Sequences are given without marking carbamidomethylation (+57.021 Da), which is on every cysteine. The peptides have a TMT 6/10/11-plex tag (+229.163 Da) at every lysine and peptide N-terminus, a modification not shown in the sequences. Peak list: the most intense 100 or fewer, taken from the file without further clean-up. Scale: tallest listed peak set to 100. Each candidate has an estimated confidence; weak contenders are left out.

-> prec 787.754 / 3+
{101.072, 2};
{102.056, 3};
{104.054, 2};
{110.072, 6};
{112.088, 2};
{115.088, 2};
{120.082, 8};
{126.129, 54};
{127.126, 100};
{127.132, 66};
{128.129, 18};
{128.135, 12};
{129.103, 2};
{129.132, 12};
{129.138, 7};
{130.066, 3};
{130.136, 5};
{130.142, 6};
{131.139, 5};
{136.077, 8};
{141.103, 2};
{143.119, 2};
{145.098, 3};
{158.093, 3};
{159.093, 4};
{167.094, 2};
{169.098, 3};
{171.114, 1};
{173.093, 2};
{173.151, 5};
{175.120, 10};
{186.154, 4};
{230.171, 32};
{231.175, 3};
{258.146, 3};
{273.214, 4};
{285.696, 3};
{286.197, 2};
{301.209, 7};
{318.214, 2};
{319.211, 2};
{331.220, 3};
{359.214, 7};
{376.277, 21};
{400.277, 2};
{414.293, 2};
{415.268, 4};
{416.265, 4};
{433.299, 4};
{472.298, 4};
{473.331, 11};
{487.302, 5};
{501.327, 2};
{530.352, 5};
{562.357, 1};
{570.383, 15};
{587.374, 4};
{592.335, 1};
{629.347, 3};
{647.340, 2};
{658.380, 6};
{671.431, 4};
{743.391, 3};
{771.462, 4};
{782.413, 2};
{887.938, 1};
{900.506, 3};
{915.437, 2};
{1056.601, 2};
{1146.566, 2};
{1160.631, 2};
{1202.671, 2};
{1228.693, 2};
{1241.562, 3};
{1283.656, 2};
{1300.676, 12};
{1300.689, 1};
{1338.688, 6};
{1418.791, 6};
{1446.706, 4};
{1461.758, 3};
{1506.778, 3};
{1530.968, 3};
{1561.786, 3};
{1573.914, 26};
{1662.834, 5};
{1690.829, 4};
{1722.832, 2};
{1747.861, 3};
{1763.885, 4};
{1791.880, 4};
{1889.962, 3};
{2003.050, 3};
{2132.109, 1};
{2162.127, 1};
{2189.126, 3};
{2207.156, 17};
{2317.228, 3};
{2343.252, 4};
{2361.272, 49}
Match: ELWIEREDFNETPPK
ID confidence: 99%
Mods: only the fixed ones
Theoretical neutral mass: 2360.2418 Da
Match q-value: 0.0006
Organism: Cupriavidus necator
Precursor neutral mass: 2360.240 Da
Residues the ladder does not order: E7-D8, F9-N10
Labelled peaks: 102.056: imm(E), 112.088: imm(R-NH3), 120.082: imm(F), 126.129: reporter ion, 127.126: reporter ion, 127.132: reporter ion, 128.129: reporter ion, 128.135: reporter ion, 129.132: reporter ion, 129.138: reporter ion, 130.136: reporter ion, 130.142: reporter ion, 131.139: reporter ion, 159.093: imm(W), 230.171: whole tag, 231.175: whole tag iso1, 285.696: y3²⁺, 286.197: y3²⁺ iso1, 331.220: a1, 359.214: b1, 376.277: y1, 472.298: b2, 473.331: y2, 570.383: y3, 658.380: b3, 671.431: y4, 771.462: b4, 900.506: b5, 1056.601: b6, 1283.656: b8-NH3, 1300.676: b8, 1461.758: y10, 1561.786: b10, 1662.834: a11, 1690.829: b11, 1763.885: a12, 1791.880: b12, 1889.962: y13, 2003.050: y14

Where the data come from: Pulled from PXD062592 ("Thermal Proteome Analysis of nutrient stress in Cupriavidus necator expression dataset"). This sample is of Cupriavidus necator H16 origin. Sample details: strain: H16; material: cells. The peptides come from proteins digested with trypsin. Measurements were performed with Q Exactive as the instrument. The software merged each recognised isotope cluster into one peak at charge 1.